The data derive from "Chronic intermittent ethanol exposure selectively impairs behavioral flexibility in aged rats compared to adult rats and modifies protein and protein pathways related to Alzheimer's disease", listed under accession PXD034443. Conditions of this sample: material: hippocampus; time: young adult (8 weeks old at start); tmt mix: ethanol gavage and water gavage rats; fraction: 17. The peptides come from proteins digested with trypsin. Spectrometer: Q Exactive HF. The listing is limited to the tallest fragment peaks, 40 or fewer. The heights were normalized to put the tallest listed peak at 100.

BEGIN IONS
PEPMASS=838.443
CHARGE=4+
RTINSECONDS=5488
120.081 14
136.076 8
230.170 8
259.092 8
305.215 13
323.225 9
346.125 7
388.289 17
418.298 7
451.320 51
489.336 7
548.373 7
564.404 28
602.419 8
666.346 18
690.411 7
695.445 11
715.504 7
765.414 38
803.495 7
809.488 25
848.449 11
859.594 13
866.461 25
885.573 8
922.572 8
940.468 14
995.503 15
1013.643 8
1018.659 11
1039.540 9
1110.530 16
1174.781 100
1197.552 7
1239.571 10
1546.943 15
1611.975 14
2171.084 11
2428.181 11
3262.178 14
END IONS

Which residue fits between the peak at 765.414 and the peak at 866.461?
The step is 101.047; threonine (T) has residue mass 101.048 and matches it.

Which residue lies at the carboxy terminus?
Residue: lysine (K).

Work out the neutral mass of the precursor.
It comes to 3349.743 Da, via (m/z − 1.00728) × 4.

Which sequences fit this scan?
[+304.2071]-VM[+15.9949]DVTEDEEEEIK[+304.2071]QEINMLK[+304.2071] (confidence 0.99)

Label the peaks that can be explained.
451.320  y1
564.404  y2
695.445  y3
809.488  y4
922.572  y5
1611.975  y8
666.346  b3
765.414  b4
866.461  b5
995.503  b6
1110.530  b7
1239.571  b8
848.449  b5-H2O
259.092  int. EE
346.125  int. TED
690.411  int. K[+304.2071]QE
803.495  int. EIK[+304.2071]Q
305.215  cleaved tag

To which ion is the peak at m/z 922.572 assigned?
The peak at m/z 922.572 belongs to y5, i.e. the last 5 residues (INMLK), charge 1+.

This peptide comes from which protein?
Misshapen-like kinase 1 (Mink1, F1LP90), residues 55 to 74.

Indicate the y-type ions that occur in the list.
y1, y2, y3, y4, y5 and y8.